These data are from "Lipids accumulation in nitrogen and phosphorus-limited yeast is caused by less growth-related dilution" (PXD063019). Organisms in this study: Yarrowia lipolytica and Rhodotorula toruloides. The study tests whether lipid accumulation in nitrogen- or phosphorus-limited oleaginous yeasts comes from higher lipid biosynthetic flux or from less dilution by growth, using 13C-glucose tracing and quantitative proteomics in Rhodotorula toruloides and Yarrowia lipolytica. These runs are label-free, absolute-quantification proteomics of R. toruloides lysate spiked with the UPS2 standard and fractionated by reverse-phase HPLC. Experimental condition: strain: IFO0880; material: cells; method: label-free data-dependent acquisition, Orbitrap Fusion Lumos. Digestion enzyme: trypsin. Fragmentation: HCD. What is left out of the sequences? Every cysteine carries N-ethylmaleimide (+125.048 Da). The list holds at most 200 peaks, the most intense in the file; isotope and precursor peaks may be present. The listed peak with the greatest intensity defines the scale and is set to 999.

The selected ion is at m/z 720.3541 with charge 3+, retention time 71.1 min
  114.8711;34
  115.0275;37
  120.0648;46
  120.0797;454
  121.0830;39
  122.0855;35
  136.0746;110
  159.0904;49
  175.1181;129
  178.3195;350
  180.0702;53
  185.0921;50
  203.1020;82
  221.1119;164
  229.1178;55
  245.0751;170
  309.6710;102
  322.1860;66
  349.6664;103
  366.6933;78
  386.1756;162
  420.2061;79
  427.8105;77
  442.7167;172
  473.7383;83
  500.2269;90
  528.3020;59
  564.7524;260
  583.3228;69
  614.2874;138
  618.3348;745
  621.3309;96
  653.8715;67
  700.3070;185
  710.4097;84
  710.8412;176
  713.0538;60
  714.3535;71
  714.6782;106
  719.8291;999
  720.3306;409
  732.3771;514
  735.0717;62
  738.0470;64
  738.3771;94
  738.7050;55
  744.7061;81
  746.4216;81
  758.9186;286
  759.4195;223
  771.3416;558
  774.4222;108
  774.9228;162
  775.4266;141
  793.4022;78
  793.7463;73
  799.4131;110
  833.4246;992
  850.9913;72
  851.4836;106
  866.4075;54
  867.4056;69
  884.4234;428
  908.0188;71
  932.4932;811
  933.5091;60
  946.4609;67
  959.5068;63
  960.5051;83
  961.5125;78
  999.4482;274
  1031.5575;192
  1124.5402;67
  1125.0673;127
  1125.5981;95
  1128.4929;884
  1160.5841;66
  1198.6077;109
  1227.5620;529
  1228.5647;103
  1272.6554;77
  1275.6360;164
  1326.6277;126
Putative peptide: HYGVENAIDEVVTNPAQFR
Confidence: secure
Elemental formula: C95H143N27O31
Intensity explained: 60%
Bonds covered: 12 of 18
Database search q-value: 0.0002
Annotated peaks: y1 (175.1181), y2 (322.1860), y5 (618.3348), y5^2 (309.6710), y6 (732.3771), y6^2 (366.6933), y7 (833.4246), y8 (932.4932), y9 (1031.5575), y10 (1160.5841), y11 (1275.6360), b4^2 (229.1178), b6 (700.3070), b7 (771.3416), b7^2 (386.1756), b8 (884.4234), b8^2 (442.7167), b9 (999.4482), b9^2 (500.2269), b10 (1128.4929), b10^2 (564.7524), b11 (1227.5620), b11^2 (614.2874), b12 (1326.6277), b13^2 (714.3535), b8-H2O (866.4075), b8-NH3 (867.4056), p-NH3^3 (714.6782), int. DE (245.0751), F immonium (120.0797), Y immonium (136.0746), F immonium+i (121.0830), b11+i (1228.5647)